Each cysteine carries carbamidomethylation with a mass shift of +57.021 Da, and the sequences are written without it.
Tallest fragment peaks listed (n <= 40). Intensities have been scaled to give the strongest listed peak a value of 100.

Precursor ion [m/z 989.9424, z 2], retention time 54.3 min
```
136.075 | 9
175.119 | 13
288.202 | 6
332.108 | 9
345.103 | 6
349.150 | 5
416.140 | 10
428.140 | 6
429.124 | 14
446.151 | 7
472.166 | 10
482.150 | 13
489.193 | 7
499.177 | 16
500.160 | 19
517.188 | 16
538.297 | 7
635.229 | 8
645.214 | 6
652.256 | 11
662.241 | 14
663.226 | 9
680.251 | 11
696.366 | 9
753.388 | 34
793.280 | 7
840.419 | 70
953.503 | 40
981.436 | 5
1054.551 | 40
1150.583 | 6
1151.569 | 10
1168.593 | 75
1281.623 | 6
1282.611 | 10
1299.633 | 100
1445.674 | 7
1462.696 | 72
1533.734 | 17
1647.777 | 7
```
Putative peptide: TN(deam)DNAYMNTLSGGTSYLR [95%]
Share of listed intensity explained: 95% | Backbone bonds with an ion: 13 of 17 | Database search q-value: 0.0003 | Order not fixed by the main ion series: T1-D3, G13-T14, S15-Y16
Explained peaks: imm. Y at 136.08, y1 at 175.12, y2 at 288.20, b3 at 332.11, int N(deam)DN at 345.10, int NAY at 349.15, int N(deam)DNA at 416.14, b4-H2O at 428.14, b4-NH3 at 429.12, b4 at 446.15, a5 at 489.19, b5-H2O at 499.18, b5-NH3 at 500.16, b5 at 517.19, y4 at 538.30, a6 at 652.26, b6-H2O at 662.24, b6-NH3 at 663.23, b6 at 680.25, y6 at 696.37, y7 at 753.39, b7-H2O at 793.28, y8 at 840.42, y9 at 953.50, p-NH3++ at 981.44, y10 at 1054.55, y11-H2O at 1150.58, y11-NH3 at 1151.57, y11 at 1168.59, y12-H2O at 1281.62, y12-NH3 at 1282.61, y12 at 1299.63, y13-NH3 at 1445.67, y13 at 1462.70, y14 at 1533.73, y15 at 1647.78

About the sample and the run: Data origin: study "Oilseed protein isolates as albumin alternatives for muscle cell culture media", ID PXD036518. The study tests bulk oilseed protein isolates from rapeseed, cottonseed and soybean as cheap replacements for recombinant albumin in serum-free media for bovine muscle stem cells. The isolates were characterized by shotgun proteomics to relate their protein composition to their function in culture. Experimental condition: organism: Brassica napus; material: rapeseed protein isolate; extract: alkaline extraction, acid precipitation, soluble at pH 7.2, ultrafiltration 3 kDa. Cleaved with trypsin. Tandem mass spectra were obtained on Orbitrap Exploris 480 by means of HCD fragmentation.